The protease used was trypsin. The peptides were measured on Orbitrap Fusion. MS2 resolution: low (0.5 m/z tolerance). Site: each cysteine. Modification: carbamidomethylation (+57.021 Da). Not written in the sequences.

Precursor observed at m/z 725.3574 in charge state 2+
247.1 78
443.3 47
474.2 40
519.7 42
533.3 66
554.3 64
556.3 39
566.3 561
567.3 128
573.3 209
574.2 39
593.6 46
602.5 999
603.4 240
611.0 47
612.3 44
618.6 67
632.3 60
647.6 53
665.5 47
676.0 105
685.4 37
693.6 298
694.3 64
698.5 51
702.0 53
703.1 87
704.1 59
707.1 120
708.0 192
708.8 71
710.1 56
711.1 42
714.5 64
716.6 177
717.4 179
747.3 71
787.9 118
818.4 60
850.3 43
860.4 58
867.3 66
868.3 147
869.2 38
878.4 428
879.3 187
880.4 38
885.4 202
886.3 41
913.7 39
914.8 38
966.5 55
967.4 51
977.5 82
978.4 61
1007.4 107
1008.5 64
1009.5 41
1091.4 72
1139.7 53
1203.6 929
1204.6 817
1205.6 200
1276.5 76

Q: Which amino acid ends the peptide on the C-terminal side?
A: Lysine (K).

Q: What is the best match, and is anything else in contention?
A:
#1 VM(ox)PVM(ox)IDVGTNNK [0.99]

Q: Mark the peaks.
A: b2 247.1, b4 443.3, y5 533.3, y11²⁺ 602.5, y6 632.3, y12²⁺ 676.0, b6-H2O 685.4, b6 703.1, prec-H2O²⁺ 716.6, y7 747.3, b7 818.4, y8 860.4, y9 1007.4, y9 iso1 1008.5, y11 1203.6, y11 iso1 1204.6

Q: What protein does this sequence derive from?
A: Malic enzyme (KP509_22G025900, A0A8T2S3G5), residues 225 to 237.

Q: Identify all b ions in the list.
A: b2, b4, b6 and b7.

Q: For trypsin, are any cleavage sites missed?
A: The peptide contains none.